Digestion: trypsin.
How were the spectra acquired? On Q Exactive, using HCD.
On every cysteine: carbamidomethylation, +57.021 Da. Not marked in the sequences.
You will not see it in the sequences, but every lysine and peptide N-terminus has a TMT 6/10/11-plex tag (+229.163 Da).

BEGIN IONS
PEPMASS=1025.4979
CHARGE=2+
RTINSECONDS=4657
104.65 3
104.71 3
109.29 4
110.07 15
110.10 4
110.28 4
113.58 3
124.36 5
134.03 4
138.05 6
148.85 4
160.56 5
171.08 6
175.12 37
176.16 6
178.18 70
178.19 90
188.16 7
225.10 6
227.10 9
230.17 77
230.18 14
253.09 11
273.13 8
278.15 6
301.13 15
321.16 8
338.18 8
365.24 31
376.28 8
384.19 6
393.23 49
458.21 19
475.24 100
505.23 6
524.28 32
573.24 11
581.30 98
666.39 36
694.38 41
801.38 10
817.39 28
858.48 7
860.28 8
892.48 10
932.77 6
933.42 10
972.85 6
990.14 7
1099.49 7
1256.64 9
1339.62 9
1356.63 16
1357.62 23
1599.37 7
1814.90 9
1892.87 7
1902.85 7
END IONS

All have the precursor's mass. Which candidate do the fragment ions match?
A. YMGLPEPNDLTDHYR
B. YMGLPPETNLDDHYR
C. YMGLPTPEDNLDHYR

Selected: C, YMGLPTPEDNLDHYR.

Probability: 99%
Peaks accounted for:
110.07,imm. H
175.12,y1+
225.10,internal-DH-CO
227.10,internal-PE
230.17,cleaved tag
253.09,internal-DH
273.13,internal-HY-CO
301.13,internal-HY
321.16,y2-NH3+
338.18,y2+
365.24,a1+
393.23,b1+
458.21,y3-NH3+
475.24,y3+
524.28,b2+
573.24,y4-NH3+
581.30,b3+
666.39,a4+
694.38,b4+
817.39,y6+
892.48,b6+
1356.63,y11+
1357.62,y11+ iso1